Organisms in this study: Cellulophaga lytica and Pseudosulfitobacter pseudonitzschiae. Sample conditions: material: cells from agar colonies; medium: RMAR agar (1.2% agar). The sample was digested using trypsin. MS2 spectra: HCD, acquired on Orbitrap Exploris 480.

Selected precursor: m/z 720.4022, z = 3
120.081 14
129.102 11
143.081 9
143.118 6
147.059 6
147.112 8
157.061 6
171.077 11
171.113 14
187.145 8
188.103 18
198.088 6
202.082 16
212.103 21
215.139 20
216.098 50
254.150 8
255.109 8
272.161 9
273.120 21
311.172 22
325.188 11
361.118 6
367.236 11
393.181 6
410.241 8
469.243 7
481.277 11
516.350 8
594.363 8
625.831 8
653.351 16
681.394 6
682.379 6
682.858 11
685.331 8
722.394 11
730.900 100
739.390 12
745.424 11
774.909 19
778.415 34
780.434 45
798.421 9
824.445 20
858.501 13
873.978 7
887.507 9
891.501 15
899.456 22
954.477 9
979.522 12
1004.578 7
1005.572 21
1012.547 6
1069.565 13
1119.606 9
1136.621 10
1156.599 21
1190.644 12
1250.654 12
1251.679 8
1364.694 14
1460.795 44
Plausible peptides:
* NTGLTIVPLNMFLNDKGLAK (high, 99%)
Modifications: none; Precursor error: +1.3 ppm; Share of listed intensity explained: 55%; Bond coverage: 13 of 19; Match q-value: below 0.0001; Stretches of unproven order: N1-T2, T5-I6, N14-D15, K16-A19
Labelled peaks:
- 730.90: y13++
- 216.10: b2
- 780.43: y14++
- 1460.80: y13
- 273.12: b3
- 1005.57: y9
- 215.14: internal LT
- 188.10: a2
- 171.11: internal GL
- 120.08: imm. F
- 858.50: y8
- 1250.65: y11
- 129.10: y1-H2O
- 325.19: internal PLN
- 745.42: y7
- 722.39: y13-NH3++
- 1136.62: y10
- 887.51: y16++
- 272.16: internal TGL
- 255.11: b3-H2O
- 147.11: y1
- 625.83: y11++
- 187.15: internal LT-CO
- 516.35: y5
- 254.15: internal TGL-H2O
- 469.24: b5-H2O
- 198.09: b2-H2O
- 682.38: y12++
- 143.12: internal GL-CO
- 681.39: b7-H2O